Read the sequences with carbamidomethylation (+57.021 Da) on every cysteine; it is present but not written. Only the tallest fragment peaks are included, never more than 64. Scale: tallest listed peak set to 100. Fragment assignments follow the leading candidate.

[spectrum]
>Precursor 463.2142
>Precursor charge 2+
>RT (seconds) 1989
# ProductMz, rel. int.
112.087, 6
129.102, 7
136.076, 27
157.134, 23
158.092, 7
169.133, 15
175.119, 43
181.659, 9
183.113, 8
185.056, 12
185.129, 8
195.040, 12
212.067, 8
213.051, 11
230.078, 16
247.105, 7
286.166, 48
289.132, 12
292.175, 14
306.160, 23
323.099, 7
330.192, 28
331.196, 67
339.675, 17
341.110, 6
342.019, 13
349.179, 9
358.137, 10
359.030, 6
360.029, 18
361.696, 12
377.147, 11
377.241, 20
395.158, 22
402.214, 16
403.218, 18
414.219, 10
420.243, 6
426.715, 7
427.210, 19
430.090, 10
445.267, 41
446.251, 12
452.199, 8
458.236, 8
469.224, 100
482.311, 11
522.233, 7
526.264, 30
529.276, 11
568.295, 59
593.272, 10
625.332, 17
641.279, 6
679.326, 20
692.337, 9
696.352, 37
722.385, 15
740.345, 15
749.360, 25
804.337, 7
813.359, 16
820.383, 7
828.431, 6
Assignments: {"y1 +R": 175.119, "y2 +M": 306.160, "y3 +Y": 469.224, "y4 +V": 568.295, "y5 +Q": 696.352, "b2 +DN": 230.078, "b3 +Q": 358.137, "y1-17": 158.092, "y2-17": 289.132, "y3-17": 452.199, "y5-17": 679.326, "b2-18": 212.067, "b2-17": 213.051, "b3-17": 341.110, "imm(R-17)": 112.087, "imm(Y)": 136.076}
Shortlist:
* DNQVYMR	99%
Modified residues: none; Chemical formula: C38H60N12O13S; Precursor mass error: +1.6 ppm; Source protein: Uncharacterized protein Rv2411c (Rv2411c, P9WLA9)

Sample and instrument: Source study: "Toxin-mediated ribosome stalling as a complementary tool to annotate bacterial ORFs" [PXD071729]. Taxon: Mycobacterium tuberculosis H37Rv. Cleaved with trypsin. MS used: Orbitrap Eclipse.